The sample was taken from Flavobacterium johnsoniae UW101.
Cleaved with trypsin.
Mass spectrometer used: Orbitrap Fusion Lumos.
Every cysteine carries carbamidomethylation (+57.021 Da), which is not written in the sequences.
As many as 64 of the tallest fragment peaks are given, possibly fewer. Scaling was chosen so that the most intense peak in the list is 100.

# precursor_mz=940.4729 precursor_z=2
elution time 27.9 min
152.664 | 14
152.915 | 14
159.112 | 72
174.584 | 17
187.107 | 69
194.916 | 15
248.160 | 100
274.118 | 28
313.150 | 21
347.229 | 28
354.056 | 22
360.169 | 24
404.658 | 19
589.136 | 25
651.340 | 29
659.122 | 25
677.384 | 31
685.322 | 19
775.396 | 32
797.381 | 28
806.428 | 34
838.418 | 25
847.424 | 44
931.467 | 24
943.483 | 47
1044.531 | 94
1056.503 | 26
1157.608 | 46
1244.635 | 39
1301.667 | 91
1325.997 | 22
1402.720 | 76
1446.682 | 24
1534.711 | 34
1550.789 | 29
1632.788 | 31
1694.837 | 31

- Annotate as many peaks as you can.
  [(159.11, "a2"), (187.11, "b2"), (248.16, "y2"), (313.15, "b4-H2O"), (347.23, "y3"), (651.34, "y13²⁺"), (677.38, "y7"), (775.40, "y15²⁺"), (806.43, "y8"), (838.42, "y17-H2O²⁺"), (847.42, "y17²⁺"), (931.47, "precursor-H2O²⁺"), (943.48, "y9"), (1044.53, "y10"), (1056.50, "b11-H2O"), (1157.61, "y11"), (1301.67, "y13"), (1402.72, "y14"), (1632.79, "b17")]

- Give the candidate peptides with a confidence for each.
  SVGSFTGSITHETTGAVTK, probability 99%

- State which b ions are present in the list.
  b2 and b17.